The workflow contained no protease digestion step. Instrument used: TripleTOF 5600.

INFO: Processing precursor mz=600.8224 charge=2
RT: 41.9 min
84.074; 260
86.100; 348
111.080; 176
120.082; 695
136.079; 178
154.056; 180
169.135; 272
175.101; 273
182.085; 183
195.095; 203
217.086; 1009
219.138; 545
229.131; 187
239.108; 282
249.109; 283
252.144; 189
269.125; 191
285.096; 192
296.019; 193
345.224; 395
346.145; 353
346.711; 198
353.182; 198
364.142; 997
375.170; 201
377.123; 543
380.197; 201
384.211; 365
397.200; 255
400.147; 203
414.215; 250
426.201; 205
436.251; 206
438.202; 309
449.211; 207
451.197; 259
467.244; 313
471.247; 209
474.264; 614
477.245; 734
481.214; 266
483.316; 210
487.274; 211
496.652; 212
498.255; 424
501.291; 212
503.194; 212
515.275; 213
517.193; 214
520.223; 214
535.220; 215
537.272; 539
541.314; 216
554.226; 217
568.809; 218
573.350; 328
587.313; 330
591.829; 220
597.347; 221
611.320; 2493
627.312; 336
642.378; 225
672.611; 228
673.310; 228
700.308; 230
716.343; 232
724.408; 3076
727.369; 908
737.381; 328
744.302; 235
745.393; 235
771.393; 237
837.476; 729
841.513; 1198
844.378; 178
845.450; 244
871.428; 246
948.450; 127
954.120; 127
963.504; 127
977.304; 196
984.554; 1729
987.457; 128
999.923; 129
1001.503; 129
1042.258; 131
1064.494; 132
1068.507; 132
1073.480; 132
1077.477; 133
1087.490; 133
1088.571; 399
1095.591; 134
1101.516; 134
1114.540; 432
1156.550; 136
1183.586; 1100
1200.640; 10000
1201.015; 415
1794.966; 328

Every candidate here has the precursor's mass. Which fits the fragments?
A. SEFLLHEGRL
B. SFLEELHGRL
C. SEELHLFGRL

Candidate A.

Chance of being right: 99%
Assigned peaks: 120.08 [Imm-F] | 217.09 [b2] | 345.22 [y3] | 346.15 [b3-18] | 364.14 [b3] | 474.26 [y4] | 611.32 [y5] | 724.41 [y6] | 727.37 [b6] | 837.48 [y7] | 984.55 [y8] | 1095.59 [y9-18]